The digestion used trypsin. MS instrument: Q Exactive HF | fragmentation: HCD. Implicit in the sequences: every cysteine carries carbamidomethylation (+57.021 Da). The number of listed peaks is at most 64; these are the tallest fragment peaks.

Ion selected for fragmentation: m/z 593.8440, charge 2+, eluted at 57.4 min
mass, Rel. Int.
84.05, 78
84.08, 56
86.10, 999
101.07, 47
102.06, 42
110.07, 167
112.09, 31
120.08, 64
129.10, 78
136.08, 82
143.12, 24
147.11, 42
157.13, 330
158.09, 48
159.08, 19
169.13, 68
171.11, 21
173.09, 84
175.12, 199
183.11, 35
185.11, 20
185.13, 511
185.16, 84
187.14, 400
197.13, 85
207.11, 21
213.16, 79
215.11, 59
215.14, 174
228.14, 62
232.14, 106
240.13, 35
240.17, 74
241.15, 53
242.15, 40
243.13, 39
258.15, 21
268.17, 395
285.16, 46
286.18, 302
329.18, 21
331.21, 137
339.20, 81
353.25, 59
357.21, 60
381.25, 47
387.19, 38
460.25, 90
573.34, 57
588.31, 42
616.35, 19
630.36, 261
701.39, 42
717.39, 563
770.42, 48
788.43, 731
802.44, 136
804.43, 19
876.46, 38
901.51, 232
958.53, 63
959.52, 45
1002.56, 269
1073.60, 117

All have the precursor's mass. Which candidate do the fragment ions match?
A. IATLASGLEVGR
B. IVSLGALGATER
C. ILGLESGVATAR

Candidate A: IATLASGLEVGR.

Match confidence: 0.99
Fragment matches:
m/z 84.05: Imm-E-H2O
m/z 86.10: Imm-L/I
m/z 102.06: Imm-E
m/z 112.09: Imm-R-NH3
m/z 143.12: internal GL-CO
m/z 157.13: a2
m/z 158.09: y1-NH3
m/z 159.08: internal AS
m/z 171.11: internal GL
m/z 173.09: internal AT
m/z 175.12: y1
m/z 185.13: b2
m/z 187.14: internal TL-CO
m/z 197.13: internal TL-H2O
m/z 215.11: y2-NH3
m/z 215.14: internal TL
m/z 232.14: y2
m/z 240.13: internal SGL-H2O
m/z 243.13: internal LE
m/z 258.15: internal SGL
m/z 268.17: b3-H2O
m/z 286.18: b3
m/z 329.18: internal LASG
m/z 331.21: y3
m/z 357.21: internal ATLA
m/z 381.25: b4-H2O
m/z 387.19: internal SGLE
m/z 460.25: y4
m/z 573.34: y5
m/z 630.36: y6
m/z 717.39: y7
m/z 770.42: y8-H2O
m/z 788.43: y8
m/z 901.51: y9
m/z 1002.56: y10
m/z 1073.60: y11